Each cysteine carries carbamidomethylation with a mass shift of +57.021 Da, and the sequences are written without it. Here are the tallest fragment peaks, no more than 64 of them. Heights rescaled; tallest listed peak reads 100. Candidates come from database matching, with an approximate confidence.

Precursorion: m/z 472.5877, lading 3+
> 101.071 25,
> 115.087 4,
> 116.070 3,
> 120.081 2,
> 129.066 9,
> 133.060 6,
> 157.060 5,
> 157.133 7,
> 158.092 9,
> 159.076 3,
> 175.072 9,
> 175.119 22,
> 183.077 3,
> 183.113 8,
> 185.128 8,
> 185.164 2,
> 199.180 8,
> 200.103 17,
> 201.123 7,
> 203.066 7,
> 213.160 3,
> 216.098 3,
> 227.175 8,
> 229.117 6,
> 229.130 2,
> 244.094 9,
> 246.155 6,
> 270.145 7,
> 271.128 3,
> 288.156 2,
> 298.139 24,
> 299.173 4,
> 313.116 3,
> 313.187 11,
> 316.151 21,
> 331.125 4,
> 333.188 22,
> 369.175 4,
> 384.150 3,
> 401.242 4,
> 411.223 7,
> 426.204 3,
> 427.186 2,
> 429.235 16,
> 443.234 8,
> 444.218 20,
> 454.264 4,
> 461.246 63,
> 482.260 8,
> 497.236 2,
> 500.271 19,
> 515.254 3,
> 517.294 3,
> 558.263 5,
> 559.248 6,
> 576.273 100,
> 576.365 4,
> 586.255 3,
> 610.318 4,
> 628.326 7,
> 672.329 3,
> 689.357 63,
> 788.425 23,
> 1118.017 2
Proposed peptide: N(deam)SILAQVLDQSAR - 99%
Monoisotopic mass: 1414.7416 Da; Bonds covered: 11 of 12; Protein's organism: Mus musculus; Order taken from the database: N1-S2
Assigned peaks:
immonium Q 101.071
int(LA-CO) 157.133
y1-NH3 158.092
int(SA) 159.076
a2 175.072
y1 175.119
int(SI-H2O) 183.113
int(LA) 185.128
int(VL-CO) 185.164
int(IL-CO) 199.180
int(AQ) 200.103
int(SI) 201.123
b2 203.066
int(VL) 213.160
int(QS) 216.098
int(IL) 227.175
int(LD) 229.117
y2-NH3 229.130
int(DQ) 244.094
y2 246.155
a3 288.156
b3-H2O 298.139
int(AQV) 299.173
int(DQS-H2O) 313.116
int(LAQ) 313.187
b3 316.151
int(DQS) 331.125
y3 333.188
a4 401.242
b4-H2O 411.223
b4 429.235
y4-H2O 443.234
y4-NH3 444.218
y4 461.246
b5-H2O 482.260
b5 500.271
y5-H2O 558.263
y5-NH3 559.248
y5 576.273
b6-H2O 610.318
b6 628.326
y6-NH3 672.329
y6 689.357
y7 788.425

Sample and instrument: The sample was prepared from Mus musculus. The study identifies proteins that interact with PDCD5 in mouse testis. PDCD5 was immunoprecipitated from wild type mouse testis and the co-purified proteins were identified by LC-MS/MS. Experimental condition: material: testis; genotype: wild type; extract: PDCD5 immunoprecipitate. Enzyme: trypsin. The spectra were recorded on Q Exactive Plus. Peaks come from MaxQuant's processed lists, in which most multiply charged fragments are given as 1+.